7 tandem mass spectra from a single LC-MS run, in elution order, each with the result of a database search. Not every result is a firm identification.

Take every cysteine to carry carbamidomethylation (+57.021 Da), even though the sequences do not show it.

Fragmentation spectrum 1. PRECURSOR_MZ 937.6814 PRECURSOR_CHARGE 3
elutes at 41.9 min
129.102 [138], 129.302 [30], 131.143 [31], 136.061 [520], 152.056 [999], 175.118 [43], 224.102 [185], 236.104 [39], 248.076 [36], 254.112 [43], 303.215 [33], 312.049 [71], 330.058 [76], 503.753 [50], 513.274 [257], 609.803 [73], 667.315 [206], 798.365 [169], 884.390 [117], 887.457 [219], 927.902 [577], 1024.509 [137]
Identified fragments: y(1) (175.118) | y(5) (513.274) | y(9) (887.457) | y(10) (1024.509) | y(12)(2+) (609.803) | y(13)(2+) (667.315) | y(15)(2+) (798.365) | y(17)(2+) (884.390) | y(18)(2+) (927.902) | y(10)-H2O(2+) (503.753)
Possible identities:
  ATS[Phospho]PS[Phospho]S[Phospho]SVSGDFDDGHHSVSTPGPSR	0.20
  ATS[Phospho]PSS[Phospho]S[Phospho]VSGDFDDGHHSVSTPGPSR	0.15
  ATS[Phospho]PS[Phospho]SS[Phospho]VSGDFDDGHHSVSTPGPSR	0.15
  AT[Phospho]S[Phospho]PSS[Phospho]SVSGDFDDGHHSVSTPGPSR	0.10
Localization is not certain.

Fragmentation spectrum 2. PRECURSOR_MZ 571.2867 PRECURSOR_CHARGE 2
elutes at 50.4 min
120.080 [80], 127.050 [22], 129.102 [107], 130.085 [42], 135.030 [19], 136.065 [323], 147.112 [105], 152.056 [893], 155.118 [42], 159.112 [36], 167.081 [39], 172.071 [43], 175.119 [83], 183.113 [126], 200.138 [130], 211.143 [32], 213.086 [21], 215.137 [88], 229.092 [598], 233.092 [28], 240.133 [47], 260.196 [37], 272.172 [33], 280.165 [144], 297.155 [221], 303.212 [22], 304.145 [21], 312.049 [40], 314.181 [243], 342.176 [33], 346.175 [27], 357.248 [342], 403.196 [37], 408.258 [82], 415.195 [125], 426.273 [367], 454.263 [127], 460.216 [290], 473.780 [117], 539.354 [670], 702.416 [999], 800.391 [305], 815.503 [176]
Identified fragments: y(1) (147.112) | y(2) (260.196) | y(3) (357.248) | y(6) (800.391) | b(3) (229.092) | b(4) (342.176) | y(1)-H2O (129.102) | y(1)-NH3 (130.085) | y(4)-H3PO4 (426.273) | y(5)-H3PO4 (539.354) | y(6)-H3PO4 (702.416) | y(7)-H3PO4 (815.503) | a(4) (314.181) | GN internal (172.071) | PL internal (211.143)
Possible identities:
  GGNIYIS[Phospho]PLK	0.99
Mods: phosphorylation on S7; Calculated mass: 1140.5580 Da; Backbone bonds with an ion: 5 of 9; Species: Homo sapiens; Order taken from the database: G1-N3, Y5-S7

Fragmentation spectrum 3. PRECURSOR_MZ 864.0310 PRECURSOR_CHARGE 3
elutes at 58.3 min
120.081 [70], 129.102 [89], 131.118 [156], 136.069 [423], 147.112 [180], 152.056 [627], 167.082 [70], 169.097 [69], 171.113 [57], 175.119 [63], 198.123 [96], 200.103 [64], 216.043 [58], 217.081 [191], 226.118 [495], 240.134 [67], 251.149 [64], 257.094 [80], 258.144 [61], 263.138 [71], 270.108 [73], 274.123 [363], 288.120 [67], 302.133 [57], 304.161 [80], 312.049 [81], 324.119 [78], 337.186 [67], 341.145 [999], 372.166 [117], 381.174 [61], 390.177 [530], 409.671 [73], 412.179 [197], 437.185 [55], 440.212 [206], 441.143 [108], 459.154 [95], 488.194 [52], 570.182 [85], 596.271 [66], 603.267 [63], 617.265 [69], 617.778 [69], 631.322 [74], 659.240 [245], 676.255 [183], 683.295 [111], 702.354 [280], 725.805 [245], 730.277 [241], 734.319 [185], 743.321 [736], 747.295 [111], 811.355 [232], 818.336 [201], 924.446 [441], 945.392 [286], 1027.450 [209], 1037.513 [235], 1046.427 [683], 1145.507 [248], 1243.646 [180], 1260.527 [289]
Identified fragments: y(3) (390.177) | y(5) (631.322) | y(6) (702.354) | y(7) (945.392) | y(8) (1046.427) | y(9) (1145.507) | y(10) (1260.527) | y(12)(2+) (743.321) | b(6) (676.255) | b(7) (747.295) | b(8) (818.336) | y(3)-H2O (372.166) | y(12)-H2O(2+) (734.319) | b(4)-NH3 (459.154) | b(6)-NH3 (659.240) | b(7)-NH3 (730.277) | ASE-H2O internal (270.108) | ASE internal (288.120) | TEA internal (302.133) | PQD internal (341.145) | APQD internal (412.179) | PQDV internal (440.212) | imm F (120.081) | imm Y(ph) (216.043)
Possible identities:
  QMDTEAAASEAPQDVTY[Phospho]AQLHSF	0.99
Mods: phosphorylation on Y17; Calculated mass: 2589.0731 Da; Backbone bonds with an ion: 11 of 22; Species: Homo sapiens; Order taken from the database: Q1-A6, S9-A11, P12-Q13, Q19-L20, H21-F23

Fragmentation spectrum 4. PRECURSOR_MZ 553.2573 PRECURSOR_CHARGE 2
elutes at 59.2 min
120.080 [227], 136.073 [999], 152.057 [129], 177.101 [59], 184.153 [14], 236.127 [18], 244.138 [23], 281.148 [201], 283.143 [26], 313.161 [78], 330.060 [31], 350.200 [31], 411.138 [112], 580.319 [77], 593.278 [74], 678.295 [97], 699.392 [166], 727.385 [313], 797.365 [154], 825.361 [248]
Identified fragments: y(2) (281.148) | b(2) (244.138) | b(3) (411.138) | b(6) (678.295) | b(7) (825.361) | b(3)-H3PO4 (313.161) | b(6)-H3PO4 (580.319) | b(7)-H3PO4 (727.385) | a(7) (797.365) | imm F (120.080) | imm Y (136.073)
Possible identities:
  SRS[Phospho]PLGFYV	0.98
Mods: phosphorylation on S3; Calculated mass: 1104.5005 Da; Backbone bonds with an ion: 4 of 8; Species: Homo sapiens; Order taken from the database: S1-R2, P4-G6, Y8-V9

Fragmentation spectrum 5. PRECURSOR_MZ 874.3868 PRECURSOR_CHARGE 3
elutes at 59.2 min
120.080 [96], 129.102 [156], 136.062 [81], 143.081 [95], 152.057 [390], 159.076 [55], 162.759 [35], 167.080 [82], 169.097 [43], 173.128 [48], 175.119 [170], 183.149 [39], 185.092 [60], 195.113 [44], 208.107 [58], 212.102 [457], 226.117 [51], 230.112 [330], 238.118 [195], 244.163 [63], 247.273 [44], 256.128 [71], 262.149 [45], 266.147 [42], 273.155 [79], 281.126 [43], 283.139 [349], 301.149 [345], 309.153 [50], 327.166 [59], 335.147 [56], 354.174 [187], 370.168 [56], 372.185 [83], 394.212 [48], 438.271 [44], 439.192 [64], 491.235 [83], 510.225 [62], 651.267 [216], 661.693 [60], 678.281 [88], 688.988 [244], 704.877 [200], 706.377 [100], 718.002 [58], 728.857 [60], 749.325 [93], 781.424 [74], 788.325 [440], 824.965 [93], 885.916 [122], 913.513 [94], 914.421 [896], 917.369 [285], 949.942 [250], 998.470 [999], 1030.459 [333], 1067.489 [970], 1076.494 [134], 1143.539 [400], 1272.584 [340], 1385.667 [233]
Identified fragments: y(1) (175.119) | y(2) (335.147) | y(4) (491.235) | y(5) (651.267) | y(6) (788.325) | y(7) (917.369) | y(8) (1030.459) | y(9) (1143.539) | y(10) (1272.584) | y(11) (1385.667) | y(12)(2+) (728.857) | y(16)(2+) (885.916) | y(17)(2+) (914.421) | y(18)(2+) (949.942) | y(19)(2+) (998.470) | b(2) (159.076) | b(3) (230.112) | b(4) (301.149) | b(5) (372.185) | y(21)-H3PO4(2+) (1076.494) | b(3)-H2O (212.102) | b(4)-H2O (283.139) | b(5)-H2O (354.174) | b(14)-H3PO4 (1067.489) | a(4) (273.155) | AA internal (143.081) | PA internal (169.097) | PAG internal (226.117)
Possible identities:
  ASAAASS[Phospho]PAGGGAEALELLEHCGVCR	0.90
  ASAAAS[Phospho]SPAGGGAEALELLEHCGVCR	0.10
Localization is not certain.
Mods: phosphorylation on S7; Calculated mass: 2620.1411 Da; Backbone bonds with an ion: 19 of 25; Species: Homo sapiens; Order taken from the database: A1-S2, S6-S7, G11-E14, G23-V24

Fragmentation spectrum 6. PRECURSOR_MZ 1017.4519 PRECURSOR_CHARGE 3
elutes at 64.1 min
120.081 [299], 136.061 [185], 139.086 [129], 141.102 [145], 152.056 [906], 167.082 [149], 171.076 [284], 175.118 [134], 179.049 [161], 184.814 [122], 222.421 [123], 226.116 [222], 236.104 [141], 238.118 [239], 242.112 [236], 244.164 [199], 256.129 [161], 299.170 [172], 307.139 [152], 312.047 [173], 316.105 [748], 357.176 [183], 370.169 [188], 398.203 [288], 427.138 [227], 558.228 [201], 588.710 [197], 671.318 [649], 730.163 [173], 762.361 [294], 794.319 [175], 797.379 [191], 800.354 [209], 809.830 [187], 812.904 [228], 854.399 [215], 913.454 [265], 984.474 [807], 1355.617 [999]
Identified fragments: y(1) (179.049) | y(2) (316.105) | y(4) (558.228) | y(5) (671.318) | y(6) (800.354) | y(7) (913.454) | y(8) (984.474) | y(13) (1355.617) | y(15)(2+) (762.361) | b(4) (357.176) | y(3)-H2O (427.138) | b(2)-H2O (171.076) | b(3)-H2O (242.112) | b(10)-H2O (797.379) | PAG internal (226.116) | APS-H2O internal (238.118) | APS internal (256.129) | PSAAA internal (398.203)
Possible identities:
  STAPSAAASASASAAASS[Phospho]PAGGGAEALELLEHC	0.20
  STAPS[Phospho]AAASASASAAASSPAGGGAEALELLEHC	0.15
  STAPSAAAS[Phospho]ASASAAASSPAGGGAEALELLEHC	0.15
  S[Phospho]TAPSAAASASASAAASSPAGGGAEALELLEHC	0.10
Localization is not certain.

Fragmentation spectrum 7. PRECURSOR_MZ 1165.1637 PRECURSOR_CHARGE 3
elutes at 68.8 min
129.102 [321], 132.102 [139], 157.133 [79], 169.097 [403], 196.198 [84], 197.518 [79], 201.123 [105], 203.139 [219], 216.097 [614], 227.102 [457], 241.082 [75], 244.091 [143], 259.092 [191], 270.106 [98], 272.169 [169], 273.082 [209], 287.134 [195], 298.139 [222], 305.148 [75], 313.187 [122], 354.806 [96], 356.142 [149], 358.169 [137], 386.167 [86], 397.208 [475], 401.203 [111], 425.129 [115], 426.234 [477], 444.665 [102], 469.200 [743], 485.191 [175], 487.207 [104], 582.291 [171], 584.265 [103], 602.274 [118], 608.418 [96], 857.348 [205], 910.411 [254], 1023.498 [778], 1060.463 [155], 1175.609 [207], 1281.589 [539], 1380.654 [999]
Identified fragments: y(1) (132.102) | y(2) (203.139) | b(4) (426.234) | b(8) (910.411) | b(9) (1023.498) | b(11) (1281.589) | b(12) (1380.654) | y(3)-H2O (313.187) | y(4)-NH3 (401.203) | SQA internal (287.134) | APE internal (298.139) | EPE internal (356.142) | DPAL internal (397.208) | EPEE internal (485.191) | EEVE internal (487.207)
Possible identities:
  KAPEPEEEIEEVEESEDEGEDPALDS[Phospho]LSQAI	0.30
  KAPEPEEEIEEVEES[Phospho]EDEGEDPALDSLSQAI	0.20
  KAPEPEEEIEEVEESEDEGEDPALDSLS[Phospho]QAI	0.10
Localization is not certain.

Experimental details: Biological source: Homo sapiens. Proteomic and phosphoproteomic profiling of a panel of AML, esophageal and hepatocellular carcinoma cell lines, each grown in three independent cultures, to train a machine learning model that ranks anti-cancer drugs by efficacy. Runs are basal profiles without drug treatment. Experimental condition: material: cancer cell line. Proteins were proteolysed with trypsin. Analysis was carried out on Q Exactive Plus.